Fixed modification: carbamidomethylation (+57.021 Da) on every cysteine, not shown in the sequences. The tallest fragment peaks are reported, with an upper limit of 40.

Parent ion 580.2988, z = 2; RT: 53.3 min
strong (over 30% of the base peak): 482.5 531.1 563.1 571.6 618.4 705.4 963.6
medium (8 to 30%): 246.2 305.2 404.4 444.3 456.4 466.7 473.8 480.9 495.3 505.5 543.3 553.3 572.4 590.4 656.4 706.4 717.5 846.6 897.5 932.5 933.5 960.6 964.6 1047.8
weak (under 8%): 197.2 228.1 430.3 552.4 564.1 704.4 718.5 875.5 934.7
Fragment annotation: y2 at 246.2, y4 at 430.3, y9²⁺ at 466.7, b6-H2O at 552.4, b6-NH3 at 553.3, precursor-H2O²⁺ at 571.6, y5 at 590.4, y6 at 705.4, y6+i at 706.4, y8 at 875.5, b9-NH3 at 897.5, y9 at 932.5, y9+i at 933.5
Top candidate: LNGGLDCAIAR, very high, 99%
Mods: only the fixed ones; Monoisotopic mass: 1158.5815 Da; Intensity explained: 35%; Cleavages seen: 6 of 10; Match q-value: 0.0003; Species: Myxococcus xanthus; Residues the ladder does not order: L1-N2, G4-L5, A8-I9, A10-R11

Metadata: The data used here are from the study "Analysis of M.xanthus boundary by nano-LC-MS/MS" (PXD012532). The material is from Myxococcus xanthus DK 1622. Proteins were subjected to digestion with trypsin. Fragmentation was carried out by CID, with LTQ Orbitrap Velos as the instrument. Fragment masses are of low resolution, good to about 0.5 m/z.